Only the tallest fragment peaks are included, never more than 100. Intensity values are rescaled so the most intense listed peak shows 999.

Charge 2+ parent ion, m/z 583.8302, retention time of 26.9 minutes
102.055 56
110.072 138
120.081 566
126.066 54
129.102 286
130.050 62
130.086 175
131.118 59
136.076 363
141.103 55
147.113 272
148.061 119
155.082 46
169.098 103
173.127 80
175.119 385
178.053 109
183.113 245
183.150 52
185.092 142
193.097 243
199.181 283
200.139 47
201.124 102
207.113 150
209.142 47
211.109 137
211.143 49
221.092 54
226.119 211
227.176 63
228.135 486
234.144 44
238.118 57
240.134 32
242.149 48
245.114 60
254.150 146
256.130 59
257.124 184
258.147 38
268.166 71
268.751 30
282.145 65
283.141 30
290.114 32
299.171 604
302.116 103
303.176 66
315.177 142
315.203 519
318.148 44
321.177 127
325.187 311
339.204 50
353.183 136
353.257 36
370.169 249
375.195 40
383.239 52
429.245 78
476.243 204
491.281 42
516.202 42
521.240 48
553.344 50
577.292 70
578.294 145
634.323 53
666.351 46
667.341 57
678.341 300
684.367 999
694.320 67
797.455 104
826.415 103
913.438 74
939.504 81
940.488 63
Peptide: LNAAIPSANPAK
P(correct): 99%
PTMs: none | Monoisotopic mass: 1165.6455 Da | Precursor error: +0.3 ppm | Share of listed intensity explained: 42% | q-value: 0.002 | From protein: Programmed cell death 6-interacting protein (Pdcd6ip, Q9WU78) | Protein positions: 530-541 | Taxon: Mus musculus | Termini: one end was not made by the enzyme | Residues the ladder does not order: L1-N2, P6-A8, P10-A11
Peak annotations:
ion	m/z
y1-H2O	129.102
y1-NH3	130.086
y1	147.113
a2	200.139
y2-NH3	201.124
b2-NH3	211.109
b2	228.135
PSA-H2O internal	238.118
PSA internal	256.130
NAA internal	257.124
b3-NH3	282.145
ANP internal	283.141
b3	299.171
y3	315.203
b4-NH3	353.183
PSAN internal	370.169
y4	429.245
y7-H2O	666.351
y7-NH3	667.341
y7	684.367
y8	797.455

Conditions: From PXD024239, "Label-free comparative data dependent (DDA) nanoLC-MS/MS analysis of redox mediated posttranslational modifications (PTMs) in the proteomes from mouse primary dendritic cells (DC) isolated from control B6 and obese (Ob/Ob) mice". The analysed material came from Mus musculus. Enzyme used for proteolysis: trypsin. Recorded on Q Exactive HF.